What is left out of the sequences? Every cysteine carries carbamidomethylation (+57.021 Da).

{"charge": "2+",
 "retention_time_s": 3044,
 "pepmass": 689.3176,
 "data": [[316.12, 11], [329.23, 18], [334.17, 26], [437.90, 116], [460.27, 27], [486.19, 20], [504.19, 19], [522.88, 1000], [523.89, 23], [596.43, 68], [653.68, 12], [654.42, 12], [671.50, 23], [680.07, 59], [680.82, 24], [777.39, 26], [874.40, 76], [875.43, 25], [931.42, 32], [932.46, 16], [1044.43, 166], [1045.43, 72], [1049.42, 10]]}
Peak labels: {"y10++": 522.88, "y10": 1044.43, "y8++": 437.90, "y8": 874.40, "y10 isotope": 1045.43, "y11++": 596.43, "y9": 931.42, "y4": 460.27, "b3": 334.17, "y7": 777.39, "y8 isotope": 875.43, "b5-H2O": 486.19, "b5": 504.19, "y3": 329.23, "y9 isotope": 932.46, "b3-H2O": 316.12, "b10": 1049.42}
Top candidate: EGFP(ox)GPP(ox)GFMGPR (very likely, 85%)
Modifications: oxidation on P4 and oxidation on P7
Mass error: +1.7 ppm
From protein: Collagen type IV alpha 2 chain (Col4a2, F1M6Q3)
Residues: 723-735
Precursor neutral mass: 1376.621 Da

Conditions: The sample was obtained from Rattus norvegicus. Recorded for this sample: strain: Sprague-Dawley; extract: decellularized extracellular matrix; sex: female. The proteins underwent trypsin digestion. How were the spectra acquired? On LTQ Orbitrap Velos, using CID. Fragments were measured at unit resolution, so match them within 0.5 m/z.